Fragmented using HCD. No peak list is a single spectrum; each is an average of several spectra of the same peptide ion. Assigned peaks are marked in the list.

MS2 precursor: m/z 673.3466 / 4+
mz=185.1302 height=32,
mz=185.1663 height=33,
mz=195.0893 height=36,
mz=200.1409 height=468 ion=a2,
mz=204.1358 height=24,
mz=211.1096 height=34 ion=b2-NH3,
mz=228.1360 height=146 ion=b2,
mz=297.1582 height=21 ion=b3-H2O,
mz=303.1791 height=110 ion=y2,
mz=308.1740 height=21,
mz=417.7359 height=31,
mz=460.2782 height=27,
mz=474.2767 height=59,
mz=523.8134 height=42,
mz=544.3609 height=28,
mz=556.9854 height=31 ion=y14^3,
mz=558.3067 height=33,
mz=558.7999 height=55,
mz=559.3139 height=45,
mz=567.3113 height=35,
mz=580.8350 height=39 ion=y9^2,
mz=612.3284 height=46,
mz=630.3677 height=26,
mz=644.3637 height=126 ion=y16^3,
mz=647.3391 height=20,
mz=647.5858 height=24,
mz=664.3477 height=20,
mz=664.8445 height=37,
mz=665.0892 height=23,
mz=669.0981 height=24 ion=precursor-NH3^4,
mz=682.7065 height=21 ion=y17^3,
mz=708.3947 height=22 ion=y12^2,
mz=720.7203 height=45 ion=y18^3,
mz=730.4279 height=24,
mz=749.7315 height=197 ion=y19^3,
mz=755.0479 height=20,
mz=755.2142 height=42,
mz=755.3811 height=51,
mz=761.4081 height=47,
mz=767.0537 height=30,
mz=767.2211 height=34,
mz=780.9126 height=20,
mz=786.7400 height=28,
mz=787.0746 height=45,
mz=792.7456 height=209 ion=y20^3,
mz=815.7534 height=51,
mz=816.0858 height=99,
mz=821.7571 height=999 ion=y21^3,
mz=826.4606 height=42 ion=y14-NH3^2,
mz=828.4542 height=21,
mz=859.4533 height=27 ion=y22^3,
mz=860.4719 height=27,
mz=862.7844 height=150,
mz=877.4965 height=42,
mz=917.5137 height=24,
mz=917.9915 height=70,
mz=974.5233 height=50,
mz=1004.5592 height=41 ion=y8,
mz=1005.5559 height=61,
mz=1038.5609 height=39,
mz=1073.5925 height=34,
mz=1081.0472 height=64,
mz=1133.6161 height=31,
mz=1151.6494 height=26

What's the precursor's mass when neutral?
By the relation M = (m/z − 1.00728) × 4, M is 2689.357 Da.

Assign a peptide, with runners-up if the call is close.
#1 NLSESNDYVPRPASRPVTKFEQR - 99%

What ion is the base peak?
The signal at m/z 821.7571 is annotated y21^3: the last 21 residues (SESNDYVPRPASRPVTKFEQR), charge 3+.

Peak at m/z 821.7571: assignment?
m/z 821.7571 = y21^3; the last 21 residues (SESNDYVPRPASRPVTKFEQR), charge 3+.

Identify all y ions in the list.
y2, y8, y9, y12, y14, y16, y17, y18, y19, y20, y21 and y22.

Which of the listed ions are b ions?
b2.